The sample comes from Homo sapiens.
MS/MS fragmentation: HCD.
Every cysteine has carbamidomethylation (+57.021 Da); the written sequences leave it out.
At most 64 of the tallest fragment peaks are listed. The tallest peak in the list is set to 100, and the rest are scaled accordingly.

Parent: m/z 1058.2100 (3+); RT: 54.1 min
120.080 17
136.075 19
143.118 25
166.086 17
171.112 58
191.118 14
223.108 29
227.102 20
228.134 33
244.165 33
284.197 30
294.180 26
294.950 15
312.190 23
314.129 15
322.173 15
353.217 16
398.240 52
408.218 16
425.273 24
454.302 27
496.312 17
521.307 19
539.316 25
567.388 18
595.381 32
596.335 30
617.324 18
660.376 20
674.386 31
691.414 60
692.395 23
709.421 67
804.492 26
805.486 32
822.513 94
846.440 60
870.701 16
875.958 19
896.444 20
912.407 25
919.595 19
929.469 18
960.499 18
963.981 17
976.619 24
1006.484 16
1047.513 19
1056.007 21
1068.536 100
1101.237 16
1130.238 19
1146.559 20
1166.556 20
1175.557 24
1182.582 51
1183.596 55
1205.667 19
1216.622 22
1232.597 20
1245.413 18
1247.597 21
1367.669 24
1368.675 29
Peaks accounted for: {"imm F": 120.080, "a2": 143.118, "y1": 166.086, "b2": 171.112, "y2": 223.108, "PE internal": 227.102, "LN internal": 228.134, "b3": 284.197, "PTI-18 internal": 294.180, "PTI internal": 312.190, "y3": 322.173, "b4": 398.240, "PTII internal": 425.273, "b6": 596.335, "y6": 660.376, "b7-18": 691.414, "b7-17": 692.395, "b7": 709.421, "b8-18": 804.492, "b8-17": 805.486, "b8": 822.513, "y10": 1068.536, "y23-18^2+": 1166.556, "y23^2+": 1175.557, "y11": 1182.582, "y11 isotope": 1183.596, "b25-18^2+": 1247.597, "y13": 1367.669, "y13 isotope": 1368.675}
Call: AVLNPTIIPESVAGNQEAANNPSSHPQLVGF at M+1 (prob. 90%)
Calculated monoisotopic mass: 3170.5996 Da
Intensity explained: 58%
Bonds covered: 13 of 30
Species: Homo sapiens
Measured neutral mass: 3171.608 Da (M+1 peak)
Order not shown by the fragments: A1-V2, P5-T6, P9-A18, A19-N20, P22-H25, P26-L28